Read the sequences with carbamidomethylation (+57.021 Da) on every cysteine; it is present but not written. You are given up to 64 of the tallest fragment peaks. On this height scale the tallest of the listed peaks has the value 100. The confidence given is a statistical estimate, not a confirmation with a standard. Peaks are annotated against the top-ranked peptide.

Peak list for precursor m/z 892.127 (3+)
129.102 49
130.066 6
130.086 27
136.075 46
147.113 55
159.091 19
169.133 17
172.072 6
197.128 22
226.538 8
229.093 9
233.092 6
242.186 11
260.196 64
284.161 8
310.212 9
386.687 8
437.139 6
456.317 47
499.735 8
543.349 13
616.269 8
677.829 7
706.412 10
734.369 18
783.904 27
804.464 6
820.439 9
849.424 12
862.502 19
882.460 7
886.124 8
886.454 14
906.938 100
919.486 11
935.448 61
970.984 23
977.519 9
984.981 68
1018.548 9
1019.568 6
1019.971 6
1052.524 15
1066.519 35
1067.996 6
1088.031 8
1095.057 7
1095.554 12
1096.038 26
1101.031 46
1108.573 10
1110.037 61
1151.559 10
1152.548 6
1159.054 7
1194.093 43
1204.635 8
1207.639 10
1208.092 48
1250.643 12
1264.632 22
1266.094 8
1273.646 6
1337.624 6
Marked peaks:
ion	m/z
y1-H2O	129.102
y1-NH3	130.086
Y immonium	136.075
y1	147.113
W immonium	159.091
internal PV-CO	169.133
internal PV	197.128
y2-H2O	242.186
y2	260.196
internal SPV	284.161
internal PVL	310.212
b6^2	386.687
y4	456.317
b8^2	499.735
y5	543.349
b5	616.269
b11^2	677.829
y6	706.412
b12^2	734.369
b13^2	783.904
b14^2	849.424
y8	862.502
p-H2O^3	886.124
p-NH3^3	886.454
b15^2	906.938
b16^2	935.448
b17^2	984.981
b18^2	1066.519
b19-H2O^2	1101.031
y10	1108.573
b19^2	1110.037
y11	1207.639
b21^2	1208.092
b22^2	1264.632
b11-NH3	1337.624
Call: SERNERPEIGWIVMDGVYSPVLK (prob. 99%)
PTMs: none | Calculated mass: 2673.3585 Da | Explained intensity: 77% | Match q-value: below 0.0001 | Protein match: DNA-directed RNA polymerase subunit alpha (rpoA, H9UD69) | Position in protein: 158-180 | Species: Fervidobacterium pennivorans | Measured neutral mass: 2673.359 Da | Specificity: one end was not made by the enzyme | Order taken from the database: S1-E5, P7-E8, I9-W11, P20-V21

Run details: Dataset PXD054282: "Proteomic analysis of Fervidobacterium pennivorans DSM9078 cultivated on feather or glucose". Sample source (organism): Fervidobacterium pennivorans DSM 9078. The sample: strain: DSM 9078; genome: CP003260. The protease here was trypsin. The instrument in this experiment was Orbitrap Exploris 480.